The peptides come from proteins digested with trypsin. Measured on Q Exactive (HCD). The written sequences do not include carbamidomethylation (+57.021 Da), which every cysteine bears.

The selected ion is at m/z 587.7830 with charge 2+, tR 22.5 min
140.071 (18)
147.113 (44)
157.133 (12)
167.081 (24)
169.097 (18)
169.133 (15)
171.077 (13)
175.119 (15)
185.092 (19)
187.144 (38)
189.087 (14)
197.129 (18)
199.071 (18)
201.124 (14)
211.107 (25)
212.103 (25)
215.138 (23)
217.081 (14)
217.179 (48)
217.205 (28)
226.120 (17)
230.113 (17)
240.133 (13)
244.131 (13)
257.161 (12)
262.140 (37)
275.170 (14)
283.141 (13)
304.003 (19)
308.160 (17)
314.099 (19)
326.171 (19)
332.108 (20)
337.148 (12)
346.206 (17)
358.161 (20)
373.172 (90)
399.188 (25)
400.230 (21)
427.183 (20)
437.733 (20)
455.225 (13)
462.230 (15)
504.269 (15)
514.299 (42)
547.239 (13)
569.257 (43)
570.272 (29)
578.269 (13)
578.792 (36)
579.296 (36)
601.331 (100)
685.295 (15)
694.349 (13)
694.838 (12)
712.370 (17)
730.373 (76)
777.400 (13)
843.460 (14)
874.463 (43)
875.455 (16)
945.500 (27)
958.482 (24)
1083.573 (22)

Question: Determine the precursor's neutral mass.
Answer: First m/z − 1.00728, then × 2: 1173.551 Da.

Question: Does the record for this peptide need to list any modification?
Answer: Modifications to report: none.

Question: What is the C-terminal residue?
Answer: K, that is, lysine.

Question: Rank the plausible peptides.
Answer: ESDLESPAAQK 99%

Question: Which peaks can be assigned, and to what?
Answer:
y1+: 147.113
a2+: 189.087
b2-H2O+: 199.071
b2+: 217.081
int PAA: 240.133
y2-H2O+: 257.161
y2+: 275.170
b3-H2O+: 314.099
b3+: 332.108
y3+: 346.206
int DLE: 358.161
b4-H2O+: 427.183
y5+: 514.299
y6+: 601.331
y7-H2O+: 712.370
y7+: 730.373
y8+: 843.460
y9+: 958.482

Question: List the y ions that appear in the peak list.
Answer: y1, y2, y3, y5, y6, y7, y8 and y9.